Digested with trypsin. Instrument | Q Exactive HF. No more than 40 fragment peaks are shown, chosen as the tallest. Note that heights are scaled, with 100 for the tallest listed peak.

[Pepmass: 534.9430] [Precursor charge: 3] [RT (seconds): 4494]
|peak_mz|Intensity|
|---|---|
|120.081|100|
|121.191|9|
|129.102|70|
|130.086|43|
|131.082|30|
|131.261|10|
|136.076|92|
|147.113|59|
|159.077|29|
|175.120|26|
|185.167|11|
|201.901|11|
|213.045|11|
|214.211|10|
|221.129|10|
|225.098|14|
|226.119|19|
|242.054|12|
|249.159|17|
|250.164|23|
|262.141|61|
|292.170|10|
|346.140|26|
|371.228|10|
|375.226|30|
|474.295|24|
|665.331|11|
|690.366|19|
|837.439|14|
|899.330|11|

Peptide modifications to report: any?
None to report.

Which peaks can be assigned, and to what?
| m/z | ion |
|---|---|
| 147.113 | y1 |
| 262.141 | y2 |
| 375.226 | y3 |
| 474.295 | y4 |
| 690.366 | y6 |
| 837.439 | y7 |
| 159.077 | b2 |
| 129.102 | y1-H2O |
| 130.086 | y1-NH3 |
| 131.082 | a2 |
| 225.098 | int. SH |
| 120.081 | immonium F |

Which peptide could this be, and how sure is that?
TGNLSHGVFTDVLDK (prob. 99%)

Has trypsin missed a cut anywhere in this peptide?
No missed sites.

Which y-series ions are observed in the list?
y1, y2, y3, y4, y6 and y7.

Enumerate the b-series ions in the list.
b2.